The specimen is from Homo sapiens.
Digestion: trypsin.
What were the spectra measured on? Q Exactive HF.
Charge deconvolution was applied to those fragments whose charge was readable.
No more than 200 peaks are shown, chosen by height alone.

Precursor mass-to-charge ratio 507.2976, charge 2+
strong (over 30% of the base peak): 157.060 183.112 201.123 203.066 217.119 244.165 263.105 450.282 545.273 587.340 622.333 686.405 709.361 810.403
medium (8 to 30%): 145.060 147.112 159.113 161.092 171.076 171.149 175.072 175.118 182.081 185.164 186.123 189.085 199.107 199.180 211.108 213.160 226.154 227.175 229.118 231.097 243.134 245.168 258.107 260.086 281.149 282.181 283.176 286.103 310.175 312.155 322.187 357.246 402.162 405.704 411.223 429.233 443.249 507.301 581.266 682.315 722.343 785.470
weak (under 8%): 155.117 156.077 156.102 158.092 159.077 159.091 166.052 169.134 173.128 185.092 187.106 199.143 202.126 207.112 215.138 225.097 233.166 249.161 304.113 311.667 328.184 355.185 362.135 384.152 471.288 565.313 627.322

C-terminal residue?
Lysine, i.e. K.

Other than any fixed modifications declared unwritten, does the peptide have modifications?
No modification to report.

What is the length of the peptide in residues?
9 residues in total.

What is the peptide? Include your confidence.
EVVVTEIPK, probability 0.99

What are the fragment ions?
- y1, 147.112
- y2, 244.165
- y3, 357.246
- y5, 587.340
- y6, 686.405
- y7, 785.470
- b2, 229.118
- b3, 328.184
- y2-H2O, 226.154
- b2-H2O, 211.108
- b3-H2O, 310.175
- a2, 201.123
- VVTE internal, 429.233
- VTEI internal, 443.249
- a2 M+1, 202.126
- y2 M+1, 245.168

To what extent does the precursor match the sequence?
Theoretical m/z 507.2975; mass error +0.2 ppm.